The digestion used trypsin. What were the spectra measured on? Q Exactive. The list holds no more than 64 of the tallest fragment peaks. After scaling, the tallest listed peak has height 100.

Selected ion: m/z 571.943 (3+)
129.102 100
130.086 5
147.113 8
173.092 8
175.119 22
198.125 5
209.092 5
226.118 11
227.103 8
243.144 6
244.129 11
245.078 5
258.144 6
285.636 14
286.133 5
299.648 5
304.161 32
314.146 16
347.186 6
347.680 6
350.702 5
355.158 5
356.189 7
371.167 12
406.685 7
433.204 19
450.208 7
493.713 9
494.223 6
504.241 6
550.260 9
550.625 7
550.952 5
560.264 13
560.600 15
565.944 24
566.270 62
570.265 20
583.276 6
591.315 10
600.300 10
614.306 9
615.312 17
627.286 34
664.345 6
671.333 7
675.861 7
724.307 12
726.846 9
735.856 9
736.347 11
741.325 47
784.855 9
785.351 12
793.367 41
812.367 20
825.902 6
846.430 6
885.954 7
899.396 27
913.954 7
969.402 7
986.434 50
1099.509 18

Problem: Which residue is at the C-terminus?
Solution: Arginine, R.

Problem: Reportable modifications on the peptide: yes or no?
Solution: No, there is none to report.

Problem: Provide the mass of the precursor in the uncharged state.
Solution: Result 1712.807 Da; calc: (m/z − 1.00728) × 3.

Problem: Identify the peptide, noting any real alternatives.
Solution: KDENKLSSANGHEER [confident]

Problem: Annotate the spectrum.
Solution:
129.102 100 ?
130.086 5 ?
147.113 8 ?
173.092 8 ?
175.119 22 y1+
198.125 5 ?
209.092 5 ?
226.118 11 b2-H2O+
227.103 8 b2-NH3+
243.144 6 int(NK)
244.129 11 b2+
245.078 5 int(DE)
258.144 6 ?
285.636 14 y4++
286.133 5 ?
299.648 5 b5-NH3++
304.161 32 y2+
314.146 16 y5++
347.186 6 ?
347.680 6 ?
350.702 5 ?
355.158 5 b3-H2O+
356.189 7 b6-NH3++
371.167 12 y6++
406.685 7 y7++
433.204 19 y3+
450.208 7 y8++
493.713 9 y9++
494.223 6 ?
504.241 6 ?
550.260 9 y10++
550.625 7 ?
550.952 5 ?
560.264 13 ?
560.600 15 ?
565.944 24 parent-H2O+++
566.270 62 parent-NH3+++
570.265 20 y4+
583.276 6 ?
591.315 10 ?
600.300 10 ?
614.306 9 y11++
615.312 17 b5+
627.286 34 y5+
664.345 6 ?
671.333 7 y12++
675.861 7 ?
724.307 12 y6-NH3+
726.846 9 y13-H2O++
735.856 9 y13++
736.347 11 ?
741.325 47 y6+
784.855 9 y14-NH3++
785.351 12 y14-NH3++ isotope
793.367 41 y14++
812.367 20 y7+
825.902 6 ?
846.430 6 ?
885.954 7 ?
899.396 27 y8+
913.954 7 ?
969.402 7 y9-NH3+
986.434 50 y9+
1099.509 18 y10+

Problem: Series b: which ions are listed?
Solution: b2 and b5.

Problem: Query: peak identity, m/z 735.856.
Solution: For m/z 735.856, the assignment is y13++: the last 13 residues (ENKLSSANGHEER), charge 2+.

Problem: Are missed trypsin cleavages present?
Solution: n = 2; after K1 and K5.